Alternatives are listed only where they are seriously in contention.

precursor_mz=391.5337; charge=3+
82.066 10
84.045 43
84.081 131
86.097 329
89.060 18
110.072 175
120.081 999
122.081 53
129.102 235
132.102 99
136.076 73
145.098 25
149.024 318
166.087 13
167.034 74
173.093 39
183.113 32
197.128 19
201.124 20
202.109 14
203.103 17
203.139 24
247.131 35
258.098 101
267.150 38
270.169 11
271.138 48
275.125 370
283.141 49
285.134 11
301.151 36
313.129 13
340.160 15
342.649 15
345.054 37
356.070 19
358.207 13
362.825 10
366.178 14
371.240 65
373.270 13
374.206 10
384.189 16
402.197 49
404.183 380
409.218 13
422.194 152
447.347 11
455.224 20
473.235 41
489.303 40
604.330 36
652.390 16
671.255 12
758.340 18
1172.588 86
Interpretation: HHFFDGKTAL, 99%
Mods: none | Chemical formula: C55H77N15O14 | Monoisotopic mass: 1171.5774 Da | Bonds covered: 6 of 9 | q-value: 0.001 | Source protein: rRNA N(6)-adenosine-methyltransferase ZCCHC4 (ZCCHC4, Q9H5U6) | Position in protein: 247-256 | Observed mass: 1171.579 Da
Peak annotations: F immonium 120.081; b3-H2O 404.183; b2 275.125; L/I immonium 86.097; H immonium 110.072; b3 422.194; K-NH3 immonium 84.081; y1 132.102; p 1172.588; int. DGKT 402.197; y5 489.303; int. TA 173.093; y6 604.330; int. DGK 301.151; a2 247.131; int. TA-CO 145.098; y2 203.139; b5^2 342.649; int. GKTA 358.207; b4^2 285.134

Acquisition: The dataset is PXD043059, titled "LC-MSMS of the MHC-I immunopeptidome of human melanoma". This sample is of Homo sapiens origin. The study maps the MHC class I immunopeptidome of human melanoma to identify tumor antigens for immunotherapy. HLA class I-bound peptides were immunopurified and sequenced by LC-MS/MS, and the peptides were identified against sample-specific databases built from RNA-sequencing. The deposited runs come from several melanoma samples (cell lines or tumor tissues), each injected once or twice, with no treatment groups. Recorded for this sample: extract: MHC class I immunoprecipitated peptides. The peptides were analyzed without enzymatic digestion. Recorded on orbitrap.